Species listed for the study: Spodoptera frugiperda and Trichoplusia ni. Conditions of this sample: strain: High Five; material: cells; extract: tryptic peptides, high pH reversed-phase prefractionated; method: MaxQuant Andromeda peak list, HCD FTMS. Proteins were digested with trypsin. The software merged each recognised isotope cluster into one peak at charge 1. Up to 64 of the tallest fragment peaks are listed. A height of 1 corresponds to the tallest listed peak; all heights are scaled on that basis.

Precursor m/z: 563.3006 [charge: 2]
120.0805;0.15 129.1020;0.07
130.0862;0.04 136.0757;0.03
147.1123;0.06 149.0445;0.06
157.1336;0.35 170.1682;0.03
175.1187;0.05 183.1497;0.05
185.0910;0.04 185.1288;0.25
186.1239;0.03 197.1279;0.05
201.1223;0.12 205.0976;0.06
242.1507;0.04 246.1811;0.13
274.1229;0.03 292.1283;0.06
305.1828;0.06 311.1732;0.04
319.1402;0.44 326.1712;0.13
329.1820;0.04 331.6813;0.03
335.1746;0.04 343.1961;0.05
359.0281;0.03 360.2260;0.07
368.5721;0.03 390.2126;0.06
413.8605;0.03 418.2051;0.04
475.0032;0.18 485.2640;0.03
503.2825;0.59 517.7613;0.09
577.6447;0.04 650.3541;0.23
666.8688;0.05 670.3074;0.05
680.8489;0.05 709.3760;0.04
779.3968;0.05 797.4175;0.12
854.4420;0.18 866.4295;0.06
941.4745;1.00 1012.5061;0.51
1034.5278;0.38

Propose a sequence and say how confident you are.
IASGFFPTSAK (confidence 99%)

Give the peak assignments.
147.1123	y1
305.1828	y3
503.2825	y5
650.3541	y6
797.4175	y7
854.4420	y8
941.4745	y9
1012.5061	y10
185.1288	b2
329.1820	b4
129.1020	y1-H2O
130.0862	y1-NH3
201.1223	y2-NH3
390.2126	y7-H2O++
311.1732	b4-H2O
157.1336	a2
205.0976	GF internal
292.1283	SGF internal
120.0805	imm(F)

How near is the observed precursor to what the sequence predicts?
We calculate m/z 563.3006, so the error is 0.0 ppm.

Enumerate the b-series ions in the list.
b2 and b4.

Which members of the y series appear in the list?
y1, y3, y5, y6, y7, y8, y9 and y10.